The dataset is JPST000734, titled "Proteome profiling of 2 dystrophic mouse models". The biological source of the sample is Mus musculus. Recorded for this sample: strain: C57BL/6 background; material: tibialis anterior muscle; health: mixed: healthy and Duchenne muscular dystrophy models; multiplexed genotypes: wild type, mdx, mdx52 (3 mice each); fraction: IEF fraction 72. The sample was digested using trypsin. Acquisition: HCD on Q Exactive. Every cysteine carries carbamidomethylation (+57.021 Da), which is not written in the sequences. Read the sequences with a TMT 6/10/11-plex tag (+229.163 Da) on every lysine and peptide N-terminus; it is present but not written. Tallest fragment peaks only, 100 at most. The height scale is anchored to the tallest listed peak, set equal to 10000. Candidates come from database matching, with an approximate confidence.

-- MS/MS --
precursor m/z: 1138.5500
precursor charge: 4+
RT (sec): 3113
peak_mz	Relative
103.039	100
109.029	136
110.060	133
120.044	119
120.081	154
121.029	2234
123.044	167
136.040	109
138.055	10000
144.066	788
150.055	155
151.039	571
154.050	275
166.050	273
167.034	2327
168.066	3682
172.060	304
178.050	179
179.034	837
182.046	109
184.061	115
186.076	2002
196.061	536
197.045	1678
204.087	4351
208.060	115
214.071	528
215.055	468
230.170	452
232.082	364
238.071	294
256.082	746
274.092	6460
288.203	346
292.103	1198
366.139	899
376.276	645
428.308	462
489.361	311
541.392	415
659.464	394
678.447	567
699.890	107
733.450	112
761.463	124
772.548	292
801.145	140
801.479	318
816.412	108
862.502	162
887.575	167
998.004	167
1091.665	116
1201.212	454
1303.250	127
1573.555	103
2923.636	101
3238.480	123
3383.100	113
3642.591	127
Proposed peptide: VVLHPNHSVVDIGLIK plus an N-glycan near 2353 Da; its composition is open
Posterior probability: 90%
Measured neutral mass: 4550.171 Da
Fragment assignments:
138.055,oxonium HexNAc fragment
204.087,oxonium HexNAc
168.066,oxonium HexNAc-2H2O
186.076,oxonium HexNAc-H2O
366.139,oxonium HexHexNAc
144.066,oxonium HexNAc fragment
376.276,y_1
678.447,b_4
428.308,b_2
1201.212,Y1^2
230.170,cleaved tag
541.392,b_3
659.464,y_4
801.479,Y1^3+i
489.361,y_2
772.548,y_5
887.575,y_6
801.145,Y1^3
733.450,Y0^3